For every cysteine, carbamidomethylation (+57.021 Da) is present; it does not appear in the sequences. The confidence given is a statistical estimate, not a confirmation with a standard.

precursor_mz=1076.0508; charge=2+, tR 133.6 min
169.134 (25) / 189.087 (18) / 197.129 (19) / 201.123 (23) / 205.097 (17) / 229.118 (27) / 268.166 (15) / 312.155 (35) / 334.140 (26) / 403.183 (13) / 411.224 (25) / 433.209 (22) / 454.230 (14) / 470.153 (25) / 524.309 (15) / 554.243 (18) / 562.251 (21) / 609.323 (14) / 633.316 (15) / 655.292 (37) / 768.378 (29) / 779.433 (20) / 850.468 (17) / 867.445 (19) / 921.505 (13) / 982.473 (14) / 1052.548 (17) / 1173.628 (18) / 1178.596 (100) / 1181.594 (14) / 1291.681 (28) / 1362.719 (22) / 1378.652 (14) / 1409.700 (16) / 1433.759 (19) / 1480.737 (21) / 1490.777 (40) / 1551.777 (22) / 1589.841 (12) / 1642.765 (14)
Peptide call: DLFGEVGAALPVDVLTYDEK
Estimated confidence: firm, 99%
Next best: none in contention
Modified residues: none | Elemental formula: C98H151N21O33 | Theoretical neutral mass: 2150.0783 Da | Matched intensity: 68% | Backbone bonds with an ion: 13 of 19 | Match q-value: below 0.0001 | Protein: Ribonuclease P protein subunit p14 (Rpp14, Q9CQH8) | Protein positions: 48-67 | Species: Mus musculus | Neutral mass: 2150.087 Da
Explained peaks:
169.134 (25) int(PV-CO) / 189.087 (18) ? / 197.129 (19) int(PV) / 201.123 (23) a2 / 205.097 (17) int(FG) / 229.118 (27) b2 / 268.166 (15) ? / 312.155 (35) int(PVD) / 334.140 (26) int(FGE) / 403.183 (13) ? / 411.224 (25) int(PVDV) / 433.209 (22) b4 / 454.230 (14) ? / 470.153 (25) ? / 524.309 (15) int(PVDVL) / 554.243 (18) y4 / 562.251 (21) b5 / 609.323 (14) ? / 633.316 (15) ? / 655.292 (37) y5 / 768.378 (29) y6 / 779.433 (20) ? / 850.468 (17) ? / 867.445 (19) y7 / 921.505 (13) ? / 982.473 (14) y8 / 1052.548 (17) b11-H2O / 1173.628 (18) ? / 1178.596 (100) y10 / 1181.594 (14) ? / 1291.681 (28) y11 / 1362.719 (22) y12 / 1378.652 (14) ? / 1409.700 (16) ? / 1433.759 (19) y13 / 1480.737 (21) ? / 1490.777 (40) y14 / 1551.777 (22) ? / 1589.841 (12) y15 / 1642.765 (14) ?

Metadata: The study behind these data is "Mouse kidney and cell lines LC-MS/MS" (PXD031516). Species sampled: Mus musculus. Sample conditions: genotype: wild type. Proteins were digested with trypsin. Fragmentation mode: HCD.